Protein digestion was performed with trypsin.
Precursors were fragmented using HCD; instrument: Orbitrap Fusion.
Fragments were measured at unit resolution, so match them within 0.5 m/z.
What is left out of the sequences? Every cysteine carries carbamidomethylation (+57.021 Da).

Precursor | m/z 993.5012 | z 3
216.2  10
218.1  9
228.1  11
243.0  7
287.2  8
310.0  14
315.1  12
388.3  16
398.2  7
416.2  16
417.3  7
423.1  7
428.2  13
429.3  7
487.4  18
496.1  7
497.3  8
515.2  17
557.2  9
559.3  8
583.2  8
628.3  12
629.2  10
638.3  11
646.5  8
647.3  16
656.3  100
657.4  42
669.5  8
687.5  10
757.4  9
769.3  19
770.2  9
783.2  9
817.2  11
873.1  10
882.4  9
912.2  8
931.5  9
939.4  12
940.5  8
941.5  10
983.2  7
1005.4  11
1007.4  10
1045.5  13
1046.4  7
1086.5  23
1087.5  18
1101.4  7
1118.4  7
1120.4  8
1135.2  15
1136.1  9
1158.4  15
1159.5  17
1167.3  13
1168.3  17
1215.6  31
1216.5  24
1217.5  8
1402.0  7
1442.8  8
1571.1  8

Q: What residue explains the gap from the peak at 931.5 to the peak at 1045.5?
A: Peak-to-peak difference 114.0; matches asparagine (N), residue mass 114.0.

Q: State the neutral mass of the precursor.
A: 2977.482 Da = 3 × (m/z − 1.00728).

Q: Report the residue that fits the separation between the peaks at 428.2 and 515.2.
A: They sit 87.0 apart, and that matches serine (S) (residue mass 87.0).

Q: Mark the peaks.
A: 218.1 (y2+), 388.3 (y4+), 687.5 (y7+), 931.5 (y9+), 1045.5 (y10+), 1215.6 (y12+), 1442.8 (y14+), 1118.4 (y21++), 1167.3 (y22++), 216.2 (b3+), 315.1 (b4+), 428.2 (b5+), 515.2 (b6+), 882.4 (b17++), 669.5 (y7-H2O+), 1007.4 (y19-H2O++), 497.3 (b6-H2O+), 628.3 (b7-H2O+), 287.2 (a4+), 769.3 (b15++ or y15-H2O++), 1046.4 (y10+ iso1), 1216.5 (y12+ iso1)

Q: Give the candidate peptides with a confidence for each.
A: SGAVISMPGM[Oxidation]M[Oxidation]DTILNLGLNDETVVGLAK 98%

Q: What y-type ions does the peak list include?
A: y2, y4, y7, y9, y10, y12, y14, y21 and y22.